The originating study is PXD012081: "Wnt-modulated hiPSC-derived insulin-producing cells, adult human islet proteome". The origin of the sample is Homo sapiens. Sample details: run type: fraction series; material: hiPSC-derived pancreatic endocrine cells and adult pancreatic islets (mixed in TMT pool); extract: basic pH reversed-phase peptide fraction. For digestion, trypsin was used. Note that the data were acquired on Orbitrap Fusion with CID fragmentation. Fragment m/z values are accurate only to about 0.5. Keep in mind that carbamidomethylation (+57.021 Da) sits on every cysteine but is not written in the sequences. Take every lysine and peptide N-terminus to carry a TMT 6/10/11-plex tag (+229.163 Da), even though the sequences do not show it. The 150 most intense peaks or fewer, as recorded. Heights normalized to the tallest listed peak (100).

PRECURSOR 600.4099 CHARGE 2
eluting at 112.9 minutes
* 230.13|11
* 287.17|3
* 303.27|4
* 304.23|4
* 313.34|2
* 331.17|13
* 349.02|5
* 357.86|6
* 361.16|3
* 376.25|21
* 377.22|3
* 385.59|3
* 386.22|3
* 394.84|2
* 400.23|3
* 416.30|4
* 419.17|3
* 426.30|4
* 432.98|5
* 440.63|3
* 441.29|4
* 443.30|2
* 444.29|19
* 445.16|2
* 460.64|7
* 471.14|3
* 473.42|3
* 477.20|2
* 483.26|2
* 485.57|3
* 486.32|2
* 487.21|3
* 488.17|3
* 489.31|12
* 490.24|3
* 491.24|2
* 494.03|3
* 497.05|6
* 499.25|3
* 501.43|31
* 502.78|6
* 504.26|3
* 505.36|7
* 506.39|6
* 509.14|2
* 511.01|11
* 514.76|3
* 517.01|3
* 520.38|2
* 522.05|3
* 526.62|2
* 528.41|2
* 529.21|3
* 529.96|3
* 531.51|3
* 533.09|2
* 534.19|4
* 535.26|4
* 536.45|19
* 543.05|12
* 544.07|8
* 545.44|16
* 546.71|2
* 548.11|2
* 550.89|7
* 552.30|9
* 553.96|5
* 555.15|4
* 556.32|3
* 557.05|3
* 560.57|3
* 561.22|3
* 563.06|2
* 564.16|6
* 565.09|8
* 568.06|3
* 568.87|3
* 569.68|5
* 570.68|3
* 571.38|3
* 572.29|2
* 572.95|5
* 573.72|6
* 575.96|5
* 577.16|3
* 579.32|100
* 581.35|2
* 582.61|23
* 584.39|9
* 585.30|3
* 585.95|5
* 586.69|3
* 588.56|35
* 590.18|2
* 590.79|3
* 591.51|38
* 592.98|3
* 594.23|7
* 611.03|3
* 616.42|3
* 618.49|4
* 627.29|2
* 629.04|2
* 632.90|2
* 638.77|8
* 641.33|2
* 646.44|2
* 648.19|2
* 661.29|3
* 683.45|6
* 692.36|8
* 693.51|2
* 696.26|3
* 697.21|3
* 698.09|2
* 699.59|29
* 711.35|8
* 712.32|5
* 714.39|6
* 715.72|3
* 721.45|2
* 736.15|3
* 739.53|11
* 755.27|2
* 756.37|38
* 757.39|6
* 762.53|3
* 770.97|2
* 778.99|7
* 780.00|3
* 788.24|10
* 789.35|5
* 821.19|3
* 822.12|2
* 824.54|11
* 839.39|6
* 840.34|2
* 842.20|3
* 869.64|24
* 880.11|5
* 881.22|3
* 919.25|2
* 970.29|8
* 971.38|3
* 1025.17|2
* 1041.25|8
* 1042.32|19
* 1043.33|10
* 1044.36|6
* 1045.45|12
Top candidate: TLGPILK
Conf.: 85%
Close rivals: none close
Mods: only the fixed ones | Calculated mass: 1198.8055 Da | Error: -0.2 ppm | Explained intensity: 29% | Protein match: Interferon-related developmental regulator 1 (IFRD1, O00458) | Precursor neutral mass: 1198.805 Da
Fragment annotation:
376.25 → y1
489.31 → y2
699.59 → y4
756.37 → y5
869.64 → y6
331.17 → b1
444.29 → b2
501.43 → b3
711.35 → b5
824.54 → b6
584.39 → y3-H2O
739.53 → y5-NH3
426.30 → b2-H2O
483.26 → b3-H2O
416.30 → a2
591.51 → parent-H2O²⁺
377.22 → y1 M+1
445.16 → b2 M+1
490.24 → y2 M+1
585.30 → y3-H2O M+1
757.39 → y5 M+1